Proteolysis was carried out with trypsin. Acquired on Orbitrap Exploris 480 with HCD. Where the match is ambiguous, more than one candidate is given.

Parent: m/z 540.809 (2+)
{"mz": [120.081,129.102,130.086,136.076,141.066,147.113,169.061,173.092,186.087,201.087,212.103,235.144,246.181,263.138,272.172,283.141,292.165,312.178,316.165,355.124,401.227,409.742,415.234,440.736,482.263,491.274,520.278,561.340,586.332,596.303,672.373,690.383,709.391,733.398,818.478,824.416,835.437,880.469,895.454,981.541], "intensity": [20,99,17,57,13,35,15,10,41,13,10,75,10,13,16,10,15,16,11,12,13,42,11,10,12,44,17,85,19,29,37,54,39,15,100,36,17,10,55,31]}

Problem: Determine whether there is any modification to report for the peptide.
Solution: No, there is none to report.

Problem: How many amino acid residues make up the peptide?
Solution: The peptide is 9 residues long.

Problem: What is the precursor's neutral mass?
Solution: 1079.603 Da, calculated as (m/z − 1.00728) × 2.

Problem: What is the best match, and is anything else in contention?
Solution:
- VYKEPAFVK: 99%

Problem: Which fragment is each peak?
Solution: imm(F) = 120.081, y1-H2O+ = 129.102, y1-NH3+ = 130.086, imm(Y) = 136.076, y1+ = 147.113, a2+ = 235.144, y2+ = 246.181, b2+ = 263.138, int. YK = 292.165, int. PAF = 316.165, y7-NH3++ = 401.227, y7++ = 409.742, int. PAFV = 415.234, y8++ = 491.274, b4+ = 520.278, y5+ = 561.340, y6-H2O+ = 672.373, y6+ = 690.383, y7+ = 818.478, b7+ = 835.437, y8+ = 981.541